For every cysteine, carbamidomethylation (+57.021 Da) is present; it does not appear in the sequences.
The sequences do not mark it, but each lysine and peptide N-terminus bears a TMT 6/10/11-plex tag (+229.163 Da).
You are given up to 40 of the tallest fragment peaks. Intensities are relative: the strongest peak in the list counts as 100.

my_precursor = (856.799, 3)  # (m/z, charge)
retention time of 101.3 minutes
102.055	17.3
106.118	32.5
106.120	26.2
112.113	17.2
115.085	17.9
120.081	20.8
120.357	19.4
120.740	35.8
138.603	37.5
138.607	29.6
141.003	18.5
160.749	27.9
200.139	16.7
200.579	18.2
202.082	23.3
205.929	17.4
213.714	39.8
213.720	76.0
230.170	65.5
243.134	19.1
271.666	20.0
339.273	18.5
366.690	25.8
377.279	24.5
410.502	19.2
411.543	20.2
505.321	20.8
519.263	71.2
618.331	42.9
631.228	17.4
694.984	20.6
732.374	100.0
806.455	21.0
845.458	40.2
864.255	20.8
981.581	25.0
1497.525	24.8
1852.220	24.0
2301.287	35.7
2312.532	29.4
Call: SSDVNLEEASNLVLSYLEK
How sure: 90%
Mods: only the fixed ones | Elemental formula: C107[13C]8H188N24[15N]2O39 | Share of listed intensity explained: 32% | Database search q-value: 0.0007 | Organism: Drosophila melanogaster | Observed mass: 2567.375 Da | Stretches of unproven order: S1-D3, E7-V13, L14-L17, E18-K19
Marked peaks: 102.055 is imm. E; 230.170 is intact tag; 505.321 is y2; 519.263 is b3; 618.331 is b4; 732.374 is b5; 845.458 is b6; 981.581 is y6

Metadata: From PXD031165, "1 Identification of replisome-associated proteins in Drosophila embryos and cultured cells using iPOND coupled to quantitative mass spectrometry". Sample: Drosophila melanogaster. Experimental condition: material: whole embryos; time: 3-5 h after egg laying (post-MZT); extract: iPOND streptavidin pull-down of EdU-labelled nascent chromatin; multiplexed conditions: EdU pulse and thymidine chase replicates. Enzymatic digestion was performed using trypsin. MS2 fragmentation method: HCD.